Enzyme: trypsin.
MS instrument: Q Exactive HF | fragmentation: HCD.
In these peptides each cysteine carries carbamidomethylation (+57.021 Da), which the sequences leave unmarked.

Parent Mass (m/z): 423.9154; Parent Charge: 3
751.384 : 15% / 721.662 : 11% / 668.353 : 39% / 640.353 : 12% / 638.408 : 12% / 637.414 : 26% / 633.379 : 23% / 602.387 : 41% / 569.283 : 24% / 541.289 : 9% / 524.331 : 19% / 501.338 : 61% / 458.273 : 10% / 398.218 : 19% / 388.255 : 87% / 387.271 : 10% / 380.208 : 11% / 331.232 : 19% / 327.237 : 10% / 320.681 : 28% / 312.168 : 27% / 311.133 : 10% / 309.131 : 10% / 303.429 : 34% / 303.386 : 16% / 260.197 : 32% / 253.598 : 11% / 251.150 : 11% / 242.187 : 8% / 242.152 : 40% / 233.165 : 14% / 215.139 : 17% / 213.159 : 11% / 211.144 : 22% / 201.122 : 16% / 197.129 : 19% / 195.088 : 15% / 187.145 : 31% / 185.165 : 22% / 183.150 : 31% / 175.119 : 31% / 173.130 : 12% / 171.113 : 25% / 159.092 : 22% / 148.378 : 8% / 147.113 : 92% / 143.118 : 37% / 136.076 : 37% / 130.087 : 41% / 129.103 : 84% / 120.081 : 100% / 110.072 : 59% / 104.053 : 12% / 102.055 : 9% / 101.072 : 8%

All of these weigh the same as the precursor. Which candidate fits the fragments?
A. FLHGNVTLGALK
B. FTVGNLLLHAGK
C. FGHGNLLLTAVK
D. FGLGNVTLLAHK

Best fit: A
A count of matched b and y ions gives 9 for A, 2 for B, 1 for C and 1 for D.

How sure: 0.99
Ions assigned: 110.072 = imm. H | 120.081 = imm. F | 129.103 = y1-H2O | 130.087 = y1-NH3 | 143.118 = int. LG-CO | 147.113 = y1 | 171.113 = int. LG | 173.130 = int. VT-CO | 187.145 = int. TL-CO | 195.088 = int. HG | 197.129 = int. TL-H2O | 201.122 = int. VT | 215.139 = int. TL | 233.165 = a2 | 242.152 = int. LGA | 242.187 = y2-H2O | 251.150 = int. LH | 260.197 = y2 | 309.131 = int. HGN | 331.232 = y3 | 380.208 = b3-H2O | 388.255 = y4 | 398.218 = b3 | 501.338 = y5 | 541.289 = a5 | 569.283 = b5 | 602.387 = y6 | 640.353 = a6 | 668.353 = b6 | 751.384 = b7-H2O